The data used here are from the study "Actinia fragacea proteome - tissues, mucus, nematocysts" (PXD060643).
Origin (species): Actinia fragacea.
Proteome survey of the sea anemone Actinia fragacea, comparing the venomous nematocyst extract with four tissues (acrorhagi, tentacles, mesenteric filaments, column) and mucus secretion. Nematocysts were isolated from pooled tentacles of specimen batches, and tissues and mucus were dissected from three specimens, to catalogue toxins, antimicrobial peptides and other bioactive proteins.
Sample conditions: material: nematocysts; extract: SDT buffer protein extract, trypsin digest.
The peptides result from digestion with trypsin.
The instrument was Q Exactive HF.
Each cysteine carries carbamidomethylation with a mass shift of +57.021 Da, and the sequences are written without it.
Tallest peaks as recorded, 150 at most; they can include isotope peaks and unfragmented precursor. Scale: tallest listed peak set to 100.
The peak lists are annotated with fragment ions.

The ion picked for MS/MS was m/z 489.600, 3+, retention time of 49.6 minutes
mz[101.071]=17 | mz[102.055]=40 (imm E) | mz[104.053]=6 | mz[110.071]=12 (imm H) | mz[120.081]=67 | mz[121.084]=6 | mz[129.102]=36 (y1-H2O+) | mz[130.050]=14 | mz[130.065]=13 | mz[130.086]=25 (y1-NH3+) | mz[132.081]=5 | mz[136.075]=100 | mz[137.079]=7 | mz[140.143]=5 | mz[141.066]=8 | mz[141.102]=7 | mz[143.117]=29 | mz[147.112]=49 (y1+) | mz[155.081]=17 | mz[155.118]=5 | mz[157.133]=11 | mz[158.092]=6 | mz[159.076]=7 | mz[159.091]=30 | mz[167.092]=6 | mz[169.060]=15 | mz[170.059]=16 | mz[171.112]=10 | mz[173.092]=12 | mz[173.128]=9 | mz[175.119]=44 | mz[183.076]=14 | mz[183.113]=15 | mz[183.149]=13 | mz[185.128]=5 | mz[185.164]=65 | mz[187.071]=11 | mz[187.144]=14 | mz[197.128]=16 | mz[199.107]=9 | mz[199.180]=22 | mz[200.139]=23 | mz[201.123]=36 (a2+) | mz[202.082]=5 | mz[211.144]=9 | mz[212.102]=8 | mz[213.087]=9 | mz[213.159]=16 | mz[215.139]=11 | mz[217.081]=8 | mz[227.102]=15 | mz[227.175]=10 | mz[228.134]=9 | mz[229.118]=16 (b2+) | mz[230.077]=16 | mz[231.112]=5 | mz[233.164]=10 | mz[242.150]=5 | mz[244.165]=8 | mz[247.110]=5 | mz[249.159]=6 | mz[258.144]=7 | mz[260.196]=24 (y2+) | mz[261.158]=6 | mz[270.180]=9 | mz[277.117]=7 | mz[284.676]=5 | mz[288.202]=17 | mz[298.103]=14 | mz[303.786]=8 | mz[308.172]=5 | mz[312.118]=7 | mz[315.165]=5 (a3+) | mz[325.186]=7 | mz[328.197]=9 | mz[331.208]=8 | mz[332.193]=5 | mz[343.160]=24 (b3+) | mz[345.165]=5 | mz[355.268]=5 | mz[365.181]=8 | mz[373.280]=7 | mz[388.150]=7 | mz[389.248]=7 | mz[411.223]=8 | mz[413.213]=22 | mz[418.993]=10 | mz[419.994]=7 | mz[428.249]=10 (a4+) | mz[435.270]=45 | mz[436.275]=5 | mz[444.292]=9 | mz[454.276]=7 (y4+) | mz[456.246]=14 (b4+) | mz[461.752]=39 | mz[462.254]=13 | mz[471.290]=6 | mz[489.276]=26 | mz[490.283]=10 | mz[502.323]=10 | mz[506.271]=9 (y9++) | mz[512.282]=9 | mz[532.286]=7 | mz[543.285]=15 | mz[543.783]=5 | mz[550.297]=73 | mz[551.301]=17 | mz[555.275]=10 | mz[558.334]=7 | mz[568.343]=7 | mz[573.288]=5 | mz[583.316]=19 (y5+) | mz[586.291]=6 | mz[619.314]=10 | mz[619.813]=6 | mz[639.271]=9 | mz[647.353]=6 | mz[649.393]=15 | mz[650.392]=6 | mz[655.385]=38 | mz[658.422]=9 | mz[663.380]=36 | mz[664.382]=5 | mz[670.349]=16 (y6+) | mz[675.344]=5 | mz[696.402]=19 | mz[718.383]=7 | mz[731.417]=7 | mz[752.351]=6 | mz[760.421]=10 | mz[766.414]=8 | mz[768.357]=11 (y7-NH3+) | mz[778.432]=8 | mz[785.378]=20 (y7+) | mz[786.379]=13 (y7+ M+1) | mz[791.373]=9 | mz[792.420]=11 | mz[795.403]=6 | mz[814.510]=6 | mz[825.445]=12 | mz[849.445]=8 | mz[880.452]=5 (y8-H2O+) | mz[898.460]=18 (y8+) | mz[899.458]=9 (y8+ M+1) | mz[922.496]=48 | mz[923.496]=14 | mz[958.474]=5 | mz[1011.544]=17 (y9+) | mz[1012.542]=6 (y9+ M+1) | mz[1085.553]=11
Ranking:
1) LDNILLDSEGHIK, almost certain, 99%
Modifications: none
Chemical formula: C64H107N17O22
Calculated mass: 1465.7777 Da
Backbone bonds with an ion: 10 of 12
Neutral mass: 1465.778 Da
Order not fixed by the main ion series: L1-D2, G10-H11
Probably co-isolated: EGELDFIR (2+), giving 175.119: y1+, 187.071: b2+, 288.202: y2+, 435.270: y3+, 550.297: y4+, 663.380: y5+, 792.420: y6+, 849.445: y7+